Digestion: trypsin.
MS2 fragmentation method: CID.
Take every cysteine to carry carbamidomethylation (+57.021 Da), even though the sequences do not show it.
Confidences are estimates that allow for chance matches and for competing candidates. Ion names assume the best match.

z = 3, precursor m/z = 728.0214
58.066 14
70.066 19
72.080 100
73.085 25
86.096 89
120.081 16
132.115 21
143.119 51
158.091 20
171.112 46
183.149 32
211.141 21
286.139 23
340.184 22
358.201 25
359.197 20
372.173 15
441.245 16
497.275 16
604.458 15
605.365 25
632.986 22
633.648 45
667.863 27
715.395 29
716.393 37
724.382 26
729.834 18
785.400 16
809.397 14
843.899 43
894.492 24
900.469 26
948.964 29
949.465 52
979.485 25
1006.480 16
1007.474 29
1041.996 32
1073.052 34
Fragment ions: 809.397 -> y6; 979.485 -> y8; 729.834 -> y13^2; 843.899 -> y15^2; 948.964 -> y17^2; 1006.480 -> y18^2; 1041.996 -> y19^2; 171.112 -> b2; 286.139 -> b3; 724.382 -> b7; 894.492 -> b9; 158.091 -> y1-NH3; 143.119 -> a2; 340.184 -> int PIE; 70.066 -> imm(P); 72.080 -> imm(V); 86.096 -> imm(L/I); 120.081 -> imm(F); 949.465 -> y17^2 isotope
Peptide call: VADPIEVGIAAEGLQEMFVR + a calcium ion in place of two protons (+37.947 Da) (site open)
Reliability: 0.40
Neutral mass: 2181.042 Da